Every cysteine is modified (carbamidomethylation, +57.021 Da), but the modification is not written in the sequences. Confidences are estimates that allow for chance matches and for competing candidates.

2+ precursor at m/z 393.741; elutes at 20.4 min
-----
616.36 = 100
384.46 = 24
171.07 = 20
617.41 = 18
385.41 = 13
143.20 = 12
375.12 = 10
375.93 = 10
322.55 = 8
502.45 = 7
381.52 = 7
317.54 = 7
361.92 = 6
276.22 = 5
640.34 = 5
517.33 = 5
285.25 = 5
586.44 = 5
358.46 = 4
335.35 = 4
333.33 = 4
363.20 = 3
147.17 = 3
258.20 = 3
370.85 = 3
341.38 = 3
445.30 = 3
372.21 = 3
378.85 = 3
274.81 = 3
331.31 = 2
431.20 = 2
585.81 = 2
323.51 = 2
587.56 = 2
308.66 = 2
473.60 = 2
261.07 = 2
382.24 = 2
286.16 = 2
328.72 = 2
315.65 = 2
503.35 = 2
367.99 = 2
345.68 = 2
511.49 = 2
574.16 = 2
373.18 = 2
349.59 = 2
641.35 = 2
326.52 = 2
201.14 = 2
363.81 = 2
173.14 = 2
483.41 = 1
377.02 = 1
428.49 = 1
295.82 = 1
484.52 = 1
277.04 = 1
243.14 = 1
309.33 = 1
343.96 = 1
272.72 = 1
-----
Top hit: LGLQVEK (likely); VALQIDK (long shot)
Precursor neutral mass: 785.467 Da
Peaks accounted for for the first candidate:
| m/z | ion |
|---|---|
| 143.20 | a2 |
| 147.17 | y1 |
| 171.07 | b2 |
| 258.20 | y2-H2O |
| 276.22 | y2 |
| 375.12 | y3 |
| 616.36 | y5 |
| 617.41 | y5+i |
| 640.34 | b6 |
| 641.35 | b6+i |

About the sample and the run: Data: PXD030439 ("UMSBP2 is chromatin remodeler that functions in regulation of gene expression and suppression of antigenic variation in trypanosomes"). The sample is from Trypanosoma brucei. The study examines whether the Trypanosoma brucei zinc-finger protein UMSBP2 acts as a chromatin remodeler. Proteins binding UMSBP2 were captured from cell lysate on an affinity column carrying UMSBP2, eluted with high salt, separated by SDS-PAGE, and gel bands were identified by LC-MS/MS. The sample: material: cell lysate; treatment: affinity pull-down with TbUMSBP2 bait; extract: high-salt eluate, SDS-PAGE gel band, tryptic digest. Enzymatic digestion was performed using trypsin. Fragmentation was carried out by CID, with LTQ Orbitrap as the instrument. Fragments were measured at unit resolution, so match them within 0.5 m/z.